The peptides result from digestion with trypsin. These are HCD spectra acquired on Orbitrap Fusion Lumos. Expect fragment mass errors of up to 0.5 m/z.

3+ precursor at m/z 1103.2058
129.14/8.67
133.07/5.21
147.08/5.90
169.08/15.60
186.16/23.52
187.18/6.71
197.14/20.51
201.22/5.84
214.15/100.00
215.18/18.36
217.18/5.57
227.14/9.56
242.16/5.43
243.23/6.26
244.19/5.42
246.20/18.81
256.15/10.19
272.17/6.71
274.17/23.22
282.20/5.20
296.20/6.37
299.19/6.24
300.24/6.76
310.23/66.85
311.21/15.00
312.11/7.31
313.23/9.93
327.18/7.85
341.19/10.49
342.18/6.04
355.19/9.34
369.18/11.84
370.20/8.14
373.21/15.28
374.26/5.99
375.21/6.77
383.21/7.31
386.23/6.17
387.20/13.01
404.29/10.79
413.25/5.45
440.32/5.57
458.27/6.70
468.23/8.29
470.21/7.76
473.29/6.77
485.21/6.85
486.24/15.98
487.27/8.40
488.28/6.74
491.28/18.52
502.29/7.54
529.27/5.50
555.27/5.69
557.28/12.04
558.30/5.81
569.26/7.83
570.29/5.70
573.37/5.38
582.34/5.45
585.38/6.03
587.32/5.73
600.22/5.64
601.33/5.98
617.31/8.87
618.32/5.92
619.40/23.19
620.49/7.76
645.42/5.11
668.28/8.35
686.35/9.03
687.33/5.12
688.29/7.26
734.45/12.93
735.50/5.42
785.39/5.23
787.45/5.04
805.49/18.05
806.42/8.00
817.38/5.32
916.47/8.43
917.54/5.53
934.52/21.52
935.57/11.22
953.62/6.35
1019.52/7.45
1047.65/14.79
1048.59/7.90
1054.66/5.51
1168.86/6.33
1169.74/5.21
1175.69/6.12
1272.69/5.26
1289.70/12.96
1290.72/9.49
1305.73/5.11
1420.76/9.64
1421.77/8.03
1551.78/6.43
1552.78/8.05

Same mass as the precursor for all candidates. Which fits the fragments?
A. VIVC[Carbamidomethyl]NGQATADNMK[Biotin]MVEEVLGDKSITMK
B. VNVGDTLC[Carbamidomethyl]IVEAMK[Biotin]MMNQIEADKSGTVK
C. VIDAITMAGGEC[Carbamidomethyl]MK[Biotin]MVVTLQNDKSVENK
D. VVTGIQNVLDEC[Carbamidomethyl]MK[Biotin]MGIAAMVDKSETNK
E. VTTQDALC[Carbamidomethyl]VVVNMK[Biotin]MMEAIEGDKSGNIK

VNVGDTLC[Carbamidomethyl]IVEAMK[Biotin]MMNQIEADKSGTVK, option B.

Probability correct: 85%
Assignments: 129.14: y1-H2O | 147.08: y1 | 186.16: a2 | 197.14: b2-NH3 | 214.15: b2 | 246.20: y2 | 296.20: b3-NH3 | 310.23: y6^2+ | 313.23: b3 | 386.23: y4-H2O | 387.20: y4-NH3 | 404.29: y4 | 468.23: b5-NH3 or y9^2+ | 473.29: y5-H2O | 485.21: b5 | 491.28: y5 | 569.26: b6-NH3 | 619.40: y6 | 620.49: y6 13C | 645.42: y12^2+ | 734.45: y7 | 735.50: y7 13C | 787.45: y8-H2O | 805.49: y8 | 806.42: y8 13C | 916.47: y9-H2O | 934.52: y9 | 935.57: y9 13C | 953.62: y15^2+ | 1047.65: y10 | 1048.59: y10 13C | 1175.69: y11 | 1272.69: y12-NH3 | 1289.70: y12 | 1290.72: y12 13C | 1420.76: y13 | 1421.77: y13 13C | 1551.78: y14